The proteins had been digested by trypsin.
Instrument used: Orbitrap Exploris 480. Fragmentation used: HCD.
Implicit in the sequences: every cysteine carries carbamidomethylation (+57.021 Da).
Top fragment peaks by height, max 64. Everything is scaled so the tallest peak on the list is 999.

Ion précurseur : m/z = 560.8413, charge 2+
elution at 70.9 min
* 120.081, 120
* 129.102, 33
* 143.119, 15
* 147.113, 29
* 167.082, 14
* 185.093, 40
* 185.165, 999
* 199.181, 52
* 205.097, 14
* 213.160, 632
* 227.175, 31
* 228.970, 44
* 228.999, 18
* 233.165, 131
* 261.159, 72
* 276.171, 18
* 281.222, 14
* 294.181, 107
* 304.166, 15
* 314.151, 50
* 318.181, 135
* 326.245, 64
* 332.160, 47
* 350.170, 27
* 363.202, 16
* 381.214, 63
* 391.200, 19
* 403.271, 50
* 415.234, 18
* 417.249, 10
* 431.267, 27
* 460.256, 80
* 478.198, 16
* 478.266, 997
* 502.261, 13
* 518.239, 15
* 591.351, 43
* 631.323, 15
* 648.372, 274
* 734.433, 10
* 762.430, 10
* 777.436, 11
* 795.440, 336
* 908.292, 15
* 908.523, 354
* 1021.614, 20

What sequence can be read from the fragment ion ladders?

Precursor m/z 560.8413 at 2+ works out to 1119.668 Da neutral mass.

y ions: C-terminus first, starting mass water plus a proton (19.018):
y1 147.113: +128.095 = K
y2 294.181: +147.068 = F
y3 381.214: +87.033 = S
y4 478.266: +97.052 = P
y5 591.351: +113.085 = L/I
y6 648.372: +57.021 = G
y7 795.440: +147.068 = F
y8 908.523: +113.083 = L/I
y9 1021.614: +113.091 = L/I
Gap from the last y ion to MH+: 99.06 = V

b-ion series, N-terminus onward, starting at 1.007 (a proton):
b2 213.160: +212.153 = a gap (could be L/I + V, in either order)
b3 326.245: +113.085 = L/I

The match is VILFGIPSFK (calculated mass 1119.669 Da). These steps cannot tell L from I.

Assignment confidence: 99%
Annotated peaks: a2 (185.165), y4 (478.266), b2 (213.160), y8 (908.523), y7 (795.440), y6 (648.372), LFG internal (318.181), LF-28 internal (233.165), imm(F) (120.081), y2 (294.181), y4-18 (460.256), LF internal (261.159), b3 (326.245), y3 (381.214), IL-28 internal (199.181), PSF-18 internal (314.151), PSF internal (332.160), y5 (591.351), PS internal (185.093), y1-18 (129.102), IL internal (227.175), y1 (147.113), ILFG internal (431.267), y9 (1021.614), FGIP internal (415.234), y2-18 (276.171), y3-18 (363.202), PS-18 internal (167.082), FG internal (205.097), y7-18 (777.436)